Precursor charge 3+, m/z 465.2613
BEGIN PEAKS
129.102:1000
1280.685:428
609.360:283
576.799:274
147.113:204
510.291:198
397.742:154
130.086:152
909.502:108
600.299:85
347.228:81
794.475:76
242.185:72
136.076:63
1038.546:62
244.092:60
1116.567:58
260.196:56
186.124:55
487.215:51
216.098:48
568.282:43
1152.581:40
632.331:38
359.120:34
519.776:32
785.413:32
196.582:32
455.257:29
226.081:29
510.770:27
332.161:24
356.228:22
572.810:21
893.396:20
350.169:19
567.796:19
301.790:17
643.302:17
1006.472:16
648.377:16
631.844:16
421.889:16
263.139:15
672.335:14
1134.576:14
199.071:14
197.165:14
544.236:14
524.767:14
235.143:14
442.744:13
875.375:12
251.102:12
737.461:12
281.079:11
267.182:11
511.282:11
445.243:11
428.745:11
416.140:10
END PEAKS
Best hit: LKNEDGKVYSIK
ID confidence: 99%
Modifications: none
Chemical formula: C62H104N16O20
Theoretical neutral mass: 1392.7613 Da
Error: +0.6 ppm
Backbone bonds with an ion: 11 of 11
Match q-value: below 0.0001
From protein: Tricalbin (SMACR_02980, A0A8S8ZX74)
Location: 1043-1054
Organism: Sordaria macrospora
Precursor neutral mass: 1392.762 Da
Residues whose order the peaks leave open: none
Interpreted peaks: y1-18 = 129.102, y1-17 = 130.086, Imm-Y = 136.076, y1 = 147.113, int GK = 186.124, int NE-28 = 216.098, int NE-18 = 226.081, int VY-28 = 235.143, b2 = 242.185, int NE = 244.092, int YS = 251.102, y2 = 260.196, int VY = 263.139, int VYS-18 = 332.161, y3 = 347.228, int VYS = 350.169, b3 = 356.228, int NED = 359.120, y7(2+) = 397.742, int NEDG = 416.140, b8(2+) = 442.744, y8(2+) = 455.257, int KNED = 487.215, y4 = 510.291, y9-18(2+) = 510.770, y9(2+) = 519.776, b10(2+) = 567.796, y10-17(2+) = 568.282, y10(2+) = 576.799, b5 = 600.299, y5 = 609.360, y11-18(2+) = 631.844, y11-17(2+) = 632.331, y6 = 737.461, b7 = 785.413, y7 = 794.475, y8 = 909.502, y9 = 1038.546, b10-18 = 1116.567, b10 = 1134.576, y10 = 1152.581, y11 = 1280.685

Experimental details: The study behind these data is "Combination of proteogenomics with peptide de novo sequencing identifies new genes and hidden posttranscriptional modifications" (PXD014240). The analysed material came from Sordaria macrospora. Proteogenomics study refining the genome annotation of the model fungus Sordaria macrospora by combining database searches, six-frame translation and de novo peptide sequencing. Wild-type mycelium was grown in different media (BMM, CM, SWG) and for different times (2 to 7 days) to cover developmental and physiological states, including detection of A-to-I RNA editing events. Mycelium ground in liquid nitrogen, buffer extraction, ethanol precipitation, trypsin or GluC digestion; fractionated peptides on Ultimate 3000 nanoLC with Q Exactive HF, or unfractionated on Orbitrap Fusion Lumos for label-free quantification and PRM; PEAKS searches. Experimental condition: strain: R19027 (wild type); genotype: wild type; genome: PRJNA391581; material: mycelium; time: 7 days; medium: BMM liquid medium; method: trypsin digestion, pH 8. For digestion, trypsin was used.